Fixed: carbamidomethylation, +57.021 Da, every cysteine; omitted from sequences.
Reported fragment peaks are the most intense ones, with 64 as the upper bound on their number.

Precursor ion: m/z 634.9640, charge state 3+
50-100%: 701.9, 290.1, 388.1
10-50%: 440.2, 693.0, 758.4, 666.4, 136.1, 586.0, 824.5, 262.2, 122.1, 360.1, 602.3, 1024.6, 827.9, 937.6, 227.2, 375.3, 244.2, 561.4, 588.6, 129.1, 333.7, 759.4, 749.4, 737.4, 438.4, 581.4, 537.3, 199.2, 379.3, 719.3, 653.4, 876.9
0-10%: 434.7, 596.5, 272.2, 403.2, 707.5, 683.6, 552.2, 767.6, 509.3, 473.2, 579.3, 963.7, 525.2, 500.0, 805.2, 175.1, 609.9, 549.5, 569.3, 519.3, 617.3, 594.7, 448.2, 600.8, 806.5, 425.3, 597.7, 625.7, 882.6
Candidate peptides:
- S(+79.97)GYIPSGHSLGTPEPAPR (high)
Mods: phosphorylation on S1; Calculated monoisotopic mass: 1901.8673 Da; Source protein: Tensin-1 (TNS1, Q9HBL0); Position in protein: 889-906; Neutral mass: 1901.870 Da; Residues the ladder does not order: S1-Y3, G11-T12, P13-E14, P15-A16
Interpreted peaks:
136.1,imm(Y)
175.1,y1
272.2,y2
290.1,b3-H3PO4
360.1,a3
388.1,b3
403.2,b4-H3PO4
434.7,b9-H3PO4 2+
440.2,y4
473.2,a4
581.4,y11 2+
600.8,y12-H2O 2+
609.9,y12 2+
653.4,y13 2+
666.4,y6
683.6,b14-H3PO4 2+
693.0,y14-H2O 2+
701.9,y14 2+
749.4,y7-H2O or y15-H2O 2+
758.4,y15 2+
767.6,b16-H3PO4 2+ or y7
824.5,y8
937.6,y9
1024.6,y10

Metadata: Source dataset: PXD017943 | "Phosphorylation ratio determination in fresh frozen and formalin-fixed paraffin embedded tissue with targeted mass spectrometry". The material is from Homo sapiens. Sample conditions: material: formalin-fixed paraffin-embedded brain tissue; clinical group: glioblastoma multiforme. Instrument used: Orbitrap Fusion Lumos. Fragment masses are of low resolution, good to about 0.5 m/z.